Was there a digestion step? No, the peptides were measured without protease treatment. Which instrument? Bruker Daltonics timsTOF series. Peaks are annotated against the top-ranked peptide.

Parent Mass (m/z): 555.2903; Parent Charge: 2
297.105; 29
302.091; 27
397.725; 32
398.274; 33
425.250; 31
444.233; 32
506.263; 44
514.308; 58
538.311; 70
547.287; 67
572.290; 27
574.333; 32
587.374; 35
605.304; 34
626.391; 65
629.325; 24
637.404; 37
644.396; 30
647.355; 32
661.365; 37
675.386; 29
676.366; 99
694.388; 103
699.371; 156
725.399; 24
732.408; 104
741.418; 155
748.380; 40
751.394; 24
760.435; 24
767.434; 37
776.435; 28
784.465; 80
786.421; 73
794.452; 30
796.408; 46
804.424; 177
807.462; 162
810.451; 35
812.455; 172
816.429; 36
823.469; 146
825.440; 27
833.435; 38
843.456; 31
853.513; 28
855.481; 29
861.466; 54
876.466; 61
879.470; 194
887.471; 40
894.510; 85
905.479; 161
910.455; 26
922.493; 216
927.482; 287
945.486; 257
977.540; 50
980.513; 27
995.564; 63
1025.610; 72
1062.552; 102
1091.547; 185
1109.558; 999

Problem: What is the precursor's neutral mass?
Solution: 1108.566 Da, obtained as 2 × (m/z − 1.00728).

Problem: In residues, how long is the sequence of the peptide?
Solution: The peptide has 9 residues.

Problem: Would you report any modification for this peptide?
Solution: None.

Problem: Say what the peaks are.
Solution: 444.233 [b8-H2O++], 605.304 [b5], 661.365 [y5], 732.408 [y6], 776.435 [a7], 786.421 [b7-H2O], 804.424 [b7], 861.466 [y7-H2O], 879.470 [y7], 887.471 [b8-H2O], 905.479 [b8], 980.513 [y8], 1109.558 [precursor]

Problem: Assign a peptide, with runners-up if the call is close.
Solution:
1) ETFARAKTW	confident
Probably mixed in: GEDIRKLDY (2+, m/z 554.78): 297.105 [y2], 302.091 [b3], 694.388 [y5], 699.371 [b6], 807.462 [y6], 812.455 [b7], 922.493 [y7], 927.482 [b8]